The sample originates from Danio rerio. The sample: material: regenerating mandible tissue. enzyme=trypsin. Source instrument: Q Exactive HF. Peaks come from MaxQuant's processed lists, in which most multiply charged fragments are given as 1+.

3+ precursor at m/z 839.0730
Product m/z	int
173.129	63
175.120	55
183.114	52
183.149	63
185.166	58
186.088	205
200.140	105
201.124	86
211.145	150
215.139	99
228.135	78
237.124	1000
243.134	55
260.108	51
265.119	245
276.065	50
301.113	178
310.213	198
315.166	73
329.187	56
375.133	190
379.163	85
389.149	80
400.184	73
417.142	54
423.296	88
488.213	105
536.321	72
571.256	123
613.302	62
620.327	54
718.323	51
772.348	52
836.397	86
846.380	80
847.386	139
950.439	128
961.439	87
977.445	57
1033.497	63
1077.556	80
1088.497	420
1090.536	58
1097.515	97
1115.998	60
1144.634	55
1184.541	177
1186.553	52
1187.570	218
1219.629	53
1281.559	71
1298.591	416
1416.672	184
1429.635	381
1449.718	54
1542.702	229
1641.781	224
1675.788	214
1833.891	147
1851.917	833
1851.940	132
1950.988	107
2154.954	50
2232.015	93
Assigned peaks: 183.15 int PL-CO; 186.09 int NA; 211.15 int PL; 237.12 a2; 265.12 b2; 301.11 int NAD; 310.21 int VPL; 379.16 b3; 400.18 int NADV; 423.30 int PLVL; 620.33 y5; 718.32 y6-NH3; 836.40 y7; 950.44 y8; 1033.50 y18^2; 1097.52 y9; 1184.54 y10; 1281.56 y11-NH3; 1298.59 y11; 1429.64 y12; 1542.70 y13; 1641.78 y14; 1833.89 y16-H2O; 1851.92 y16; 1950.99 y17
ID: TYNADVPLVLMNSFNTDEDTKK
Reliability: 0.99
Error: +0.9 ppm | Intensity explained: 59% | Bond coverage: 14 of 21 | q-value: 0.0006 | Observed mass: 2514.197 Da